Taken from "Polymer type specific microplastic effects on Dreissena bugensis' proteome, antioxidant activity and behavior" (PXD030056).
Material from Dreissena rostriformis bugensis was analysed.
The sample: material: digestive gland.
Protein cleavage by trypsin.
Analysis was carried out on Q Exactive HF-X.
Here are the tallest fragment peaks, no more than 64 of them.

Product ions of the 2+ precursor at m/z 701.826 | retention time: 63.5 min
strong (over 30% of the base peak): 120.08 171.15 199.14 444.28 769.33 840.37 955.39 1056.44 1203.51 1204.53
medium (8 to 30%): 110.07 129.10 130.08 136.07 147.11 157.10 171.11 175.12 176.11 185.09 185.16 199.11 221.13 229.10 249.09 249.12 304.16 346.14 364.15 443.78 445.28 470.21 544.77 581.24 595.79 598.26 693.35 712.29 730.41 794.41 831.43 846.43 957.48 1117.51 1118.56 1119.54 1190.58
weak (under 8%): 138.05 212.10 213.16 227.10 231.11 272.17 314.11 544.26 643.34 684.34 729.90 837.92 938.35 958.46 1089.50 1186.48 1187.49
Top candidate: VVFTDAGNQC[+57.0215]YK as its M+1 isotope 90%
Modifications: carbamidomethylation on C10
Chemical formula: C61H92N16O20S
Backbone bonds with an ion: 7 of 11
Measured neutral mass: 1401.637 Da (M+1 peak)
Order not fixed by the main ion series: G7-Q9, C10-Y11
Interpreted peaks:
F immonium: 120.08
y1-H2O: 129.10
y1-NH3: 130.08
Y immonium: 136.07
y1: 147.11
a2: 171.15
b2: 199.14
FT-CO internal: 221.13
FT-H2O internal: 231.11
FT internal: 249.12
y3: 470.21
y4-NH3: 581.24
y6: 769.33
y7: 840.37
y8: 955.39
y9: 1056.44
y10-NH3: 1186.48
y10: 1203.51